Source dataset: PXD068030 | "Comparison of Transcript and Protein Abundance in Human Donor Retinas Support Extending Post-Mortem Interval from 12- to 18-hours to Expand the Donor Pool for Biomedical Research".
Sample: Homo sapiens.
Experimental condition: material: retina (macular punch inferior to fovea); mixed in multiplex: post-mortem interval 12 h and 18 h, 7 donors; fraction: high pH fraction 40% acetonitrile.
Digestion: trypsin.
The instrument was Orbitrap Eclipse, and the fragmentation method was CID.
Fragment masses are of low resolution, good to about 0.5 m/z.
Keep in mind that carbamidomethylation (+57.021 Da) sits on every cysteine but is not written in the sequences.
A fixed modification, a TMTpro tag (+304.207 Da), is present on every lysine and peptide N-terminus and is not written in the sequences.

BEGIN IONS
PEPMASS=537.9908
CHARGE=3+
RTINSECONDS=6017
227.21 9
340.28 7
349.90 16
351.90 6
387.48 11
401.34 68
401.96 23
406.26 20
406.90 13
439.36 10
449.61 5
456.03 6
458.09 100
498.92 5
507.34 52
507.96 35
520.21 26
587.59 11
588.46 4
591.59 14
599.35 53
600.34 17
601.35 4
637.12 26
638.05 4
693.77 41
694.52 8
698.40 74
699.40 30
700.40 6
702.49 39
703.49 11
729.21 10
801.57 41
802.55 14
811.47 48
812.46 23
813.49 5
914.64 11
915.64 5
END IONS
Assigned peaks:
ion	m/z
y2	227.21
y3	340.28
y4	439.36
y5	599.35
y6	698.40
y6++	349.90
y7	811.47
y7++	406.26
y8++	456.03
b3	588.46
b4	702.49
b4++	351.90
b5	801.57
b5++	401.34
b6	914.64
b6++	458.09
b7++	507.34
b8++	587.59
b9++	637.12
b10++	693.77
b11++	729.21
y5 13C	600.34
y6 13C	699.40
b4 13C	703.49
b5 13C	802.55
y7 13C	812.46
b6 13C	915.64
Possible sequences:
1) LLGNVLVCVLAH [99%]
Modified residues: only the fixed ones | Formula: C67[13C]7H127N17[15N]2O18S | Precursor error: +0.2 ppm | Explained intensity: 83% | Observed mass: 1610.951 Da | Termini: one end was not made by the enzyme | Residues the ladder does not order: L1-G3